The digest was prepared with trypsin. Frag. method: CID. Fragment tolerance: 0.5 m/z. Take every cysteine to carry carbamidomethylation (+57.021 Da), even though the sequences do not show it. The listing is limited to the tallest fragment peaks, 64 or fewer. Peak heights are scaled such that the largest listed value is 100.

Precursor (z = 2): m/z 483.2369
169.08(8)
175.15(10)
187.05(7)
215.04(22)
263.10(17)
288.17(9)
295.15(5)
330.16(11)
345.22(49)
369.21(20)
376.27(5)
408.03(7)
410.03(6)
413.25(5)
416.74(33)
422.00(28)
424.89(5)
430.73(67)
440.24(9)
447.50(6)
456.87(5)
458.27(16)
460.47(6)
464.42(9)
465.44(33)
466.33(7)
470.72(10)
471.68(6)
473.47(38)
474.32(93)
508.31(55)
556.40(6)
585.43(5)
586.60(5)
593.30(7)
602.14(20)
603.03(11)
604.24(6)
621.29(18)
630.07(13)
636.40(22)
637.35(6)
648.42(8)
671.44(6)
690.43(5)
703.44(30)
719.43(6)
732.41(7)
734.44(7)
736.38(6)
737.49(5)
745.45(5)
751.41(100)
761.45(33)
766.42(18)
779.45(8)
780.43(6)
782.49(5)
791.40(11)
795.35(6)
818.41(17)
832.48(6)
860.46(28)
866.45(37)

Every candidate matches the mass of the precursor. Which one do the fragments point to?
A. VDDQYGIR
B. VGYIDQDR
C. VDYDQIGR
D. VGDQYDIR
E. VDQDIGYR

It's A: VDDQYGIR. b and y ions matched: 13 for A, 3 for B, 11 for C, 4 for D and 8 for E.

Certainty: 99%
Assignments: 175.15 [y1], 187.05 [a2], 215.04 [b2], 288.17 [y2], 330.16 [b3], 345.22 [y3], 376.27 [y6(2+)], 440.24 [b4-18], 458.27 [b4], 474.32 [p-18(2+)], 508.31 [y4], 593.30 [a5], 621.29 [b5], 636.40 [y5], 637.35 [y5 isotope], 734.44 [y6-17], 751.41 [y6], 791.40 [b7], 866.45 [y7]